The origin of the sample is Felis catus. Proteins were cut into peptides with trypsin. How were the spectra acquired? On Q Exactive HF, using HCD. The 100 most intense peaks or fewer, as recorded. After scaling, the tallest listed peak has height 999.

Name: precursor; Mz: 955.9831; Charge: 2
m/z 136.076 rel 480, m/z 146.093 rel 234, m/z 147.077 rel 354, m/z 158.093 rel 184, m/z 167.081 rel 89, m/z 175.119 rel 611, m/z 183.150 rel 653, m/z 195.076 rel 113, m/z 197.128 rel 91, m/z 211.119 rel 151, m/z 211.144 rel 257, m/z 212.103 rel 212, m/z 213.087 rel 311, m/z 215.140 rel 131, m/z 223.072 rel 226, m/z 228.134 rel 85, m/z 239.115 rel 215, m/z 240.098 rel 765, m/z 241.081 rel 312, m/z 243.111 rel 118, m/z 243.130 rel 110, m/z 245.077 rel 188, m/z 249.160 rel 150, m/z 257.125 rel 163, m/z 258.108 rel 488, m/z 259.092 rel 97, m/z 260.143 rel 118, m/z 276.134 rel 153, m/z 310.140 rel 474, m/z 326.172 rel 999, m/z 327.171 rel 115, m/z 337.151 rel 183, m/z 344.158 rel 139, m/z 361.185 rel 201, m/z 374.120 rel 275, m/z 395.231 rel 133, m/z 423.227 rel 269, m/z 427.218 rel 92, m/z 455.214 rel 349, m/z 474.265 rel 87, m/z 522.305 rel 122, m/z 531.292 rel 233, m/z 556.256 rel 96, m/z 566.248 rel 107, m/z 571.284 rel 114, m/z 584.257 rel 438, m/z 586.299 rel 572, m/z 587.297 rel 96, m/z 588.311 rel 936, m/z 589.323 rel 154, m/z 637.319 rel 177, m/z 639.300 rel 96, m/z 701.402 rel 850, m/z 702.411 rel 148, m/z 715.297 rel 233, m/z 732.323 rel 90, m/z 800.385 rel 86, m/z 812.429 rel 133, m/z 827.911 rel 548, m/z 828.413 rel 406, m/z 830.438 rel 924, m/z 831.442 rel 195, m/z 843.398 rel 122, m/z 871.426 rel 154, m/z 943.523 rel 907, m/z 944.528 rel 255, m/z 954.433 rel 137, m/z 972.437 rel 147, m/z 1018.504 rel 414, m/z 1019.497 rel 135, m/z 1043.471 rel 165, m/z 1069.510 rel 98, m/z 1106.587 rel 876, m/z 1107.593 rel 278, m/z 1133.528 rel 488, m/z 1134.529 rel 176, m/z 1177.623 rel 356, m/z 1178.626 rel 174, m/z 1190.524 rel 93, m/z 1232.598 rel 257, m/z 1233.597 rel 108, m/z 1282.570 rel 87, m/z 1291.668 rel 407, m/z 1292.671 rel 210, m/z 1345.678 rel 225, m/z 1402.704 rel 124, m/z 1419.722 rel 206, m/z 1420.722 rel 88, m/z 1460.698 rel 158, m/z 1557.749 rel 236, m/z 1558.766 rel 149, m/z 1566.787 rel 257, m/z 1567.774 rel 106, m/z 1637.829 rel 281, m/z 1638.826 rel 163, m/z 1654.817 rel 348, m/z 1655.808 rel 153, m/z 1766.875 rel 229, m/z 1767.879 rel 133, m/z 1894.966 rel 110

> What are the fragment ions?
175.119	y1
423.227	y3
586.299	y4
800.385	y6
871.426	y7
1018.504	y8
1133.528	y9
1232.598	y10
1345.678	y11
1460.698	y12
1557.749	y13
1654.817	y14
827.911	y14^2+
257.125	b2
566.248	b5
158.093	y1-17
239.115	b2-18
240.098	b2-17
337.151	b3-17
310.140	internal-PPD
326.172	internal-PDL
637.319	internal-PPDLVD
136.076	imm(Y)
828.413	y14^2+ M+1
1134.529	y9 M+1
1233.597	y10 M+1
1558.766	y13 M+1
1655.808	y14 M+1

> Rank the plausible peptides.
{"QQPPDLVDFAVDYFTR": "99%"}
Apparently also in the isolation window: EQPLDEEMKEAFQNAYLELGGLGER (3+, m/z 956.13): b2 258.108, y3 361.185, y4 474.265, y5 531.292, y6 588.311, y8 830.438, y9 943.523, y10 1106.587, y11 1177.623, y12 1291.668, y13 1419.722, y14 1566.787, y15 1637.829, y16 1766.875, y17 1894.966